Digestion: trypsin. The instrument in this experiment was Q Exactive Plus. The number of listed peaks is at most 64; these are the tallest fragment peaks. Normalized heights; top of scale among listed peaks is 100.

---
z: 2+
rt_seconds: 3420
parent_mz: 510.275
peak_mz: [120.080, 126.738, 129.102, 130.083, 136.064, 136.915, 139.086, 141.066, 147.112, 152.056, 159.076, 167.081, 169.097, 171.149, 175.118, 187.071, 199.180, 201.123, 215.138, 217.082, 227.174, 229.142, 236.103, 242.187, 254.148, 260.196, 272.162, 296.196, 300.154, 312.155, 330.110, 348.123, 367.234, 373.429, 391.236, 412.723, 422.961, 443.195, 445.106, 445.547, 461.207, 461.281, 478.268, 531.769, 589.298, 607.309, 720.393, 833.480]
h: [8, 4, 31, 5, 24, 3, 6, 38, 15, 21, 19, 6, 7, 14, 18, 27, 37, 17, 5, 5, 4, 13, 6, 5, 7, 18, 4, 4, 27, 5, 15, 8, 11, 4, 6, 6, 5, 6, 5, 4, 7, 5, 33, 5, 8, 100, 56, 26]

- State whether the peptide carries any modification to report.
  The answer is no.

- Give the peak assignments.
  129.102 y1-H2O | 147.112 y1 | 159.076 a2 | 187.071 b2 | 199.180 internal-IL-CO | 201.123 internal-TV | 227.174 internal-IL | 272.162 a3 | 300.154 b3 | 461.207 internal-EMTV | 478.268 y4 | 589.298 y5-H2O | 607.309 y5 | 720.393 y6 | 833.480 y7

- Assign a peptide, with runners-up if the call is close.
  ADILEMTVK (near certain, 99%)

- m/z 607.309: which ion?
  Assignment for m/z 607.309: y5, i.e. the last 5 residues (EMTVK), charge 1+.

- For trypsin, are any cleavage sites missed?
  No site was missed.

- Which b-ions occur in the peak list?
  b2 and b3.

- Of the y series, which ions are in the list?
  y1, y4, y5, y6 and y7.